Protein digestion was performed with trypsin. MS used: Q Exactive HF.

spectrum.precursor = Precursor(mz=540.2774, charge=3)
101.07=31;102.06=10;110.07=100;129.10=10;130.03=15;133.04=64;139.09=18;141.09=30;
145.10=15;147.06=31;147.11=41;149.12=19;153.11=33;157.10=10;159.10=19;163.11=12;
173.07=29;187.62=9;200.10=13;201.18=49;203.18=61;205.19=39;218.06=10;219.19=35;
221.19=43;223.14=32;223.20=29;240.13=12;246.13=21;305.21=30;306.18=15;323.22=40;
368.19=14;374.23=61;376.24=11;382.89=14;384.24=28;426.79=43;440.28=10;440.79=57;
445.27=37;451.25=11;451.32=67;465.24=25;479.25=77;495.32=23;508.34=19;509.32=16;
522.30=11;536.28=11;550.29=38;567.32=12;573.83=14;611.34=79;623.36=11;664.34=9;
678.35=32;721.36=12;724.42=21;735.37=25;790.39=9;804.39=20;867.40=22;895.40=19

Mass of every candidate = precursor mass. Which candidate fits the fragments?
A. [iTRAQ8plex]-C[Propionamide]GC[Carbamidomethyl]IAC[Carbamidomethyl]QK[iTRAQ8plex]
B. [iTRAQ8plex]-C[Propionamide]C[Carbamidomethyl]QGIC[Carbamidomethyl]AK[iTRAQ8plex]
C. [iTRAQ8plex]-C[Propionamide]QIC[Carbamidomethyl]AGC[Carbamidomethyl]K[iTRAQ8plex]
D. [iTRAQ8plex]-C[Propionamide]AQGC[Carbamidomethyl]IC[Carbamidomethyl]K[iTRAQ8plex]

D
Matching the b and y ions to the spectrum gives 3 for A, 2 for B, 4 for C and 9 for D.

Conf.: 90%
Annotated peaks:
* 101.07 = immonium Q
* 133.04 = immonium C(cam)
* 305.21 = cleaved tag
* 306.18 = y(2)^2
* 451.32 = y(1)
* 479.25 = b(1)
* 522.30 = a(2)
* 550.29 = b(2)
* 611.34 = y(2)
* 678.35 = b(3)
* 724.42 = y(3)
* 735.37 = b(4)
* 867.40 = a(5)
* 895.40 = b(5)